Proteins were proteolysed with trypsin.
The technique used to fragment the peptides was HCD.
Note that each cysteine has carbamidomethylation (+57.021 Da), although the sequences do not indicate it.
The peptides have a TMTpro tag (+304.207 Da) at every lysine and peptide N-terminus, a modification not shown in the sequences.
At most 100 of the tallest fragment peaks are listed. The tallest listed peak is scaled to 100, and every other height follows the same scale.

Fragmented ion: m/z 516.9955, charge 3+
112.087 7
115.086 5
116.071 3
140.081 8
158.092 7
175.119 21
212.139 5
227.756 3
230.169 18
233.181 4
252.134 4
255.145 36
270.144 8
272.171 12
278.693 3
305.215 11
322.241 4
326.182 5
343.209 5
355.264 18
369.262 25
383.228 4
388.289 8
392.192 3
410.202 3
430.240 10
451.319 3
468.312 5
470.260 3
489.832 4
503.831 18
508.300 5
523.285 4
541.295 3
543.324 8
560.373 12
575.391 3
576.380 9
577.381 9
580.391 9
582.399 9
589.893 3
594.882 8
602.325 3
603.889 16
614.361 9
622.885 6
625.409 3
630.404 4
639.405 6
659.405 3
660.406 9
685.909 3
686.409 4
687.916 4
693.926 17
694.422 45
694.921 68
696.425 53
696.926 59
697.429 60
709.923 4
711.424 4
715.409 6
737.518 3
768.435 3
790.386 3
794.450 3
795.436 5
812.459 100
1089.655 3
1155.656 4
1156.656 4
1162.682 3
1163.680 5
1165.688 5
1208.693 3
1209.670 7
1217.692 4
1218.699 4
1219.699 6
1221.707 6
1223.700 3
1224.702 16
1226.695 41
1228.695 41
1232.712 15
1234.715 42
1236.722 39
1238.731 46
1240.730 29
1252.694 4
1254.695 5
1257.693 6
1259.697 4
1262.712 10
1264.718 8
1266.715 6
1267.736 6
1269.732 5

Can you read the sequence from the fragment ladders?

Precursor record: m/z 516.9955 | charge 3+ | neutral mass 1547.965 Da.

Series: y; read from: C-terminus; start: water plus a proton (19.018):
y1 175.119: +156.101 = R
y2 272.171: +97.052 = P
y3 343.209: +71.038 = A
y4 430.240: +87.031 = S
y5 543.324: +113.084 = L/I
y6 614.361: +71.037 = A
y7 715.409: +101.048 = T
y8 812.459: +97.050 = P
Last y ion to MH+: 736.51 = K(+304.21) with the terminal +304.21

Result: KPTALSAPR, 1547.964 Da (calculated). The mass differences alone cannot distinguish L from I.

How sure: 99%
Peak identities: 112.087 -> imm(R-NH3); 158.092 -> y1-NH3; 175.119 -> y1; 252.134 -> PTA-H2O internal; 255.145 -> y2-NH3; 270.144 -> PTA internal; 272.171 -> y2; 305.215 -> intact tag; 326.182 -> y3-NH3; 343.209 -> y3; 369.262 -> b1(2+); 383.228 -> PTAL internal; 430.240 -> y4; 468.312 -> b3(2+); 470.260 -> PTALS internal; 503.831 -> b4(2+); 541.295 -> PTALSA internal; 543.324 -> y5; 560.373 -> b5(2+); 594.882 -> b6-H2O(2+); 603.889 -> b6(2+); 614.361 -> y6; 630.404 -> b7-H2O(2+); 639.405 -> b7(2+); 715.409 -> y7; 737.518 -> b1; 794.450 -> y8-H2O; 795.436 -> y8-NH3; 812.459 -> y8